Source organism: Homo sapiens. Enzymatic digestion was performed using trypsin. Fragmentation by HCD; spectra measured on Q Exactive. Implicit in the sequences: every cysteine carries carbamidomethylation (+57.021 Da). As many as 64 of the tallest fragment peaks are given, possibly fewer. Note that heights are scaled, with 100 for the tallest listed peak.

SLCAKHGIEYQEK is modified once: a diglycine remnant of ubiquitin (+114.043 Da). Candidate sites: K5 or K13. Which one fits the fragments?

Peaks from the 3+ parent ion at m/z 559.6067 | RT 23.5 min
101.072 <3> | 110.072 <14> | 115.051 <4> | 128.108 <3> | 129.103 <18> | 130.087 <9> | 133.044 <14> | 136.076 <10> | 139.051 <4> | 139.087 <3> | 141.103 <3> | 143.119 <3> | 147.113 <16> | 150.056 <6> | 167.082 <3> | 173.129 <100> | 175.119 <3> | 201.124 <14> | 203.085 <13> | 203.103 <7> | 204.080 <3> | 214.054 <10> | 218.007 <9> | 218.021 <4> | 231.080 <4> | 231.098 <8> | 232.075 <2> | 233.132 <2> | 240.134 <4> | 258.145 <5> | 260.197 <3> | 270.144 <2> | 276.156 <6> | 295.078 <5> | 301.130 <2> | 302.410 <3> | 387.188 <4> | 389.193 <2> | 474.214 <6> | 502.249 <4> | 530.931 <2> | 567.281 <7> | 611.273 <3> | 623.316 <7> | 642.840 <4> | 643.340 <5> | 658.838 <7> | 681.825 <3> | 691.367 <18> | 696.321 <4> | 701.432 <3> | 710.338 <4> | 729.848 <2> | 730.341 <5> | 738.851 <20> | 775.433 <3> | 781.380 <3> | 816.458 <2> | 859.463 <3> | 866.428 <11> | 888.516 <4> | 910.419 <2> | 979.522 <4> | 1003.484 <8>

Judged by y1 at 147.113, y7 at 866.428 and y8 at 1003.484, the fit is to K5 and not to K13. The answer is K5, corresponding to SLCAK[GG]HGIEYQEK.

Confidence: 99%
Ion assignments:
Imm-Q: 101.072
Imm-H: 110.072
y1-H2O: 129.103
y1-NH3: 130.087
Imm-C(cam): 133.044
Imm-Y: 136.076
y1: 147.113
a2: 173.129
b2: 201.124
int(CA-CO): 204.080
int(CA): 232.075
y2-H2O: 258.145
y2: 276.156
y3-NH3: 387.188
int(CAK[GG]): 474.214
y8(2+): 502.249
y4: 567.281
int(CAK[GG]H): 611.273
y9(2+): 623.316
y10(2+): 658.838
y5: 696.321
y11-H2O(2+): 729.848
y11-NH3(2+): 730.341
y11(2+): 738.851
y7: 866.428
y8: 1003.484